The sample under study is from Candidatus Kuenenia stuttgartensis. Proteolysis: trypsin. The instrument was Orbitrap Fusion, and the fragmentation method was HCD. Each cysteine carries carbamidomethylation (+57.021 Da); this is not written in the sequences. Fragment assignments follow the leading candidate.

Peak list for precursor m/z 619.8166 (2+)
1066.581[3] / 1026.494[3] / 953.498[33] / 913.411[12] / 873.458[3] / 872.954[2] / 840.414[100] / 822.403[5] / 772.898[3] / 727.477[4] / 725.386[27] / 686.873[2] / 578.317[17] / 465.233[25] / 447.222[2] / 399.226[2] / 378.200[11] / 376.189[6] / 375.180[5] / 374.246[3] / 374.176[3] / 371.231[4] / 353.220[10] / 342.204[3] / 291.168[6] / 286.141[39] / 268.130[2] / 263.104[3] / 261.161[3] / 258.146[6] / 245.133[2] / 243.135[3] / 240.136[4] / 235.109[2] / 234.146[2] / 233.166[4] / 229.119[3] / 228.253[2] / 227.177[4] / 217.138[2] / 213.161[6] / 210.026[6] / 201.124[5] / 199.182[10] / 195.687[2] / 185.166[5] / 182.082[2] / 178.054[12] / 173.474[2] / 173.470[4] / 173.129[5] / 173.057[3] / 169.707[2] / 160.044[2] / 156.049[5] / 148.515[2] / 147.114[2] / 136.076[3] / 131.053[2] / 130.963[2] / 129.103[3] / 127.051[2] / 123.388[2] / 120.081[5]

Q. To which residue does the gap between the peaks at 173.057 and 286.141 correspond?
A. The difference is 113.084, which corresponds to leucine or isoleucine (L/I), residue mass 113.084.

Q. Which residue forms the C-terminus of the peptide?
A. The residue is lysine (K).

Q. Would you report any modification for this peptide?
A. No modifications to list.

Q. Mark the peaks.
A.
ion	m/z
y1	147.114
y2	234.146
y3	291.168
y4	378.200
y5	465.233
y6	578.317
y7	725.386
y8	840.414
y9	953.498
y10	1066.581
b2	173.057
b3	286.141
b4	399.226
y1-H2O	129.103
y5-H2O	447.222
y8-H2O	822.403
b3-H2O	268.130
a3	258.146
a4	371.231
LS-CO internal	173.129
LI-CO internal	199.182
LS internal	201.124
LI internal	227.177
DL internal	229.119
FL-CO internal	233.166
DF-CO internal	235.109
FL internal	261.161
DF internal	263.104
DLI internal	342.204
IDF internal	376.189
F immonium	120.081

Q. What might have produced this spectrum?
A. GDLIDFLSSGSK (99%)